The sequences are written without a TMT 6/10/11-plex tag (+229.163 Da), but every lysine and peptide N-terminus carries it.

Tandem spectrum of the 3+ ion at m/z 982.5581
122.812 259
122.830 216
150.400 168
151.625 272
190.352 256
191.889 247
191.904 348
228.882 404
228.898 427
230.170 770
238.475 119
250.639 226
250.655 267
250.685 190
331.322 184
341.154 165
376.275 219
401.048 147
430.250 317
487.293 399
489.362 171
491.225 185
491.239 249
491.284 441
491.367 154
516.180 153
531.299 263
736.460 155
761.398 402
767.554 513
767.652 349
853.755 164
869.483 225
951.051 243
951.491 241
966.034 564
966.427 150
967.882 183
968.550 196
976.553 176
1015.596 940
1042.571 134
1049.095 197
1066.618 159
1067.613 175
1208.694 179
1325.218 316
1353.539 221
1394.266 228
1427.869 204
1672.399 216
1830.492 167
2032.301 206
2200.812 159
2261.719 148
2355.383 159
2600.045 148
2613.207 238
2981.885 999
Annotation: whole tag = 230.170, y1 = 376.275, b2 = 430.250, y2 = 489.362, b3 = 531.299, y9++ = 736.460, b14++ = 966.034, prec-H2O+++ = 976.553, y7 = 1015.596, y15++ = 1066.618
Proposed peptides:
1. AETPADMTVVTEVKPTEAQLK, probability 90%
Modifications: only the fixed ones
Theoretical neutral mass: 2944.6400 Da
Precursor error: +4.2 ppm
Share of listed intensity explained: 23%
Precursor neutral mass: 2944.652 Da
Residues whose order the peaks leave open: A1-E2, P4-D6, M7-E12, V13-K14, P15-Q19

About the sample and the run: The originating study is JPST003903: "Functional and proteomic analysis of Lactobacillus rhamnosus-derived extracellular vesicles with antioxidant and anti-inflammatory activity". The biological material was derived from Lacticaseibacillus rhamnosus. Sample details: strain: BS-Pro-8 (KCTC 15876BP); material: bacterial vesicles (extracellular vesicles and cell-derived vesicles, pooled); method: TMT 6-plex, nano-LC C18, Orbitrap Exploris 480; tmt channels: extracellular vesicles and cell-derived vesicles. Protease used: trypsin. Ions fragmented via HCD.